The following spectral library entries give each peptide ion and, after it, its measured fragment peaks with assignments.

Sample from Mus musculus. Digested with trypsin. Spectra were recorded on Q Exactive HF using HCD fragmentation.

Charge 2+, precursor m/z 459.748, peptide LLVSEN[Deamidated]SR
120.080 2
129.102 6
136.076 3
147.112 2
173.128 2
175.119 8 y1+
185.165 11
186.124 2
187.107 2 internal-VS
199.181 64 a2+
217.082 2 internal-SE
227.175 30 b2+
244.139 2 y2-H2O+
245.124 3 y2-NH3+
260.197 5
262.151 100 y2+
303.177 2
331.172 2
359.170 2 y3-H2O+
360.151 3 y3-NH3+
377.178 13 y3+
506.221 5 y4+
543.290 3
593.253 23 y5+
674.312 2 y6-H2O+
692.322 32 y6+
706.326 4
805.405 4 y7+
819.406 3
How sure: firm

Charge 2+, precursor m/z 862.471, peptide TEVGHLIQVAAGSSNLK
120.081 56
129.102 96 y1-H2O+
130.087 40 y1-NH3+
136.076 65
143.118 19 internal-VA-CO
147.113 62 y1+
159.092 18
171.076 17
171.113 17 internal-VA
171.149 20
173.092 19
175.119 47
187.144 20
195.088 22 internal-GH
197.129 20
199.144 37
201.123 29 internal-EV-CO
203.103 22 a2+
215.140 22
217.082 29
228.134 21 internal-QV
229.118 27 internal-EV
230.114 44
231.098 49 b2+
251.151 31 internal-HL
260.196 34 y2+
268.165 19
294.154 21 internal-VGH
298.140 19
298.212 65
300.121 17
308.172 35 internal-GHL
328.186 24
352.165 19
367.233 31
374.241 22 y3+
397.208 30
397.281 21
407.240 22 internal-VGHL
427.256 21
461.273 22 y4+
466.303 27
496.256 54 a5+
506.237 26 b5-H2O+
524.247 82 b5+
595.343 23
605.326 50 y6+
609.336 32 a6+
619.327 25 b6-H2O+
637.330 100 b6+
669.387 26 y13++
676.365 42 y7+
747.400 82 y8+
750.416 40 b7+
846.471 40 y9+
853.460 21 precursor-H2O++
878.466 34 b8+
957.505 32 y10-NH3+
974.529 57 y10+
977.554 27
1048.584 23 b10+
1087.610 79 y11+
1142.575 23
1200.694 48 y12+
How sure: firm